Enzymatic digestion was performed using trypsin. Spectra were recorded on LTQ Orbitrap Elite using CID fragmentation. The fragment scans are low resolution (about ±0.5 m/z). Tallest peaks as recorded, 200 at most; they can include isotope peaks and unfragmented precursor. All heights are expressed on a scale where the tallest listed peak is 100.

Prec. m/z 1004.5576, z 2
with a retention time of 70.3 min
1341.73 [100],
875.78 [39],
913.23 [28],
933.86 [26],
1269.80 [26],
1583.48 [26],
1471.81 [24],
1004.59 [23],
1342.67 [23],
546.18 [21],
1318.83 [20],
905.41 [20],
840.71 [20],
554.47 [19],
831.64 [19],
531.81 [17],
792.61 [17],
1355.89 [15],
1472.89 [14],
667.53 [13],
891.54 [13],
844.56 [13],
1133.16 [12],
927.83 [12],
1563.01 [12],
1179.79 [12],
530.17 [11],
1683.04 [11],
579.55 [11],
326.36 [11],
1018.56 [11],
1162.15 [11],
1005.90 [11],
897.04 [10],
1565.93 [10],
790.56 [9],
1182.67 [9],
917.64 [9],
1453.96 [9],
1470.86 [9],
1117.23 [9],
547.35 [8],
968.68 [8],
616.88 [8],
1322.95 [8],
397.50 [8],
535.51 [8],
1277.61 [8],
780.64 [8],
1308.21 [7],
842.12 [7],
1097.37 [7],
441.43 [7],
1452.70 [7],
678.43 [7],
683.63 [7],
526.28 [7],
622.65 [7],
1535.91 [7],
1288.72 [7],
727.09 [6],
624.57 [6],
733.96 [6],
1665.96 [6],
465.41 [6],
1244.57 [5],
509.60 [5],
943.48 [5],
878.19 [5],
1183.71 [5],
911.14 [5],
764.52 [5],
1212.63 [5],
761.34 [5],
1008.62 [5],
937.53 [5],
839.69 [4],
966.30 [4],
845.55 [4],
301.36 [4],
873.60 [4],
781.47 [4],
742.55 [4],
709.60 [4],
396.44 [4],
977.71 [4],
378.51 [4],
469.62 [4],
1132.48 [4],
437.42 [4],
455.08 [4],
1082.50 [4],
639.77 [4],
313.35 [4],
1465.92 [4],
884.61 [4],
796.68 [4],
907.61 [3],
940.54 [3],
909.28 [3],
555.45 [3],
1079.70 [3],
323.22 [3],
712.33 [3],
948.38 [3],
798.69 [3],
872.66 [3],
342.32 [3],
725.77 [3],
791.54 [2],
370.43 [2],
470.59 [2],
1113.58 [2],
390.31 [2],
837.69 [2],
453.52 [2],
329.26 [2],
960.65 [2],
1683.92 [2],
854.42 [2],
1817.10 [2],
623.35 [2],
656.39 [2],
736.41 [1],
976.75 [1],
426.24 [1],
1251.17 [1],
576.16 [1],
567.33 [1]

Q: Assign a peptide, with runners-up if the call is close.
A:
- ILVVIEPLLIDEDHYAR: 99%

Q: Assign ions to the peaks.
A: b3 at 326.36, a4 at 397.50, y4 at 546.18, y4 M+1 at 547.35, b6 at 667.53, b7 at 764.52, y6 at 790.56, y6 M+1 at 791.54, y13++ at 792.61, y14++ at 842.12, y15++ at 891.54, y7 at 905.41, b16++ at 917.64, y8 at 1018.56, y9-H2O at 1113.58, y10 at 1244.57, y11 at 1341.73, y11 M+1 at 1342.67, y12-H2O at 1452.70, y12 at 1470.86, y14-NH3 at 1665.96, y14 at 1683.04, y14 M+1 at 1683.92

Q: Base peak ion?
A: At m/z 1341.73 the ion is y11, which denotes the last 11 residues (PLLIDEDHYAR), charge 1+.

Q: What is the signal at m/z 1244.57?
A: What appears at m/z 1244.57 is y10, namely the last 10 residues (LLIDEDHYAR), charge 1+.

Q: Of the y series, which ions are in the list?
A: y4, y6, y7, y8, y10, y11, y12, y13, y14 and y15.

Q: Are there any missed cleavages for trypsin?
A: Zero missed sites.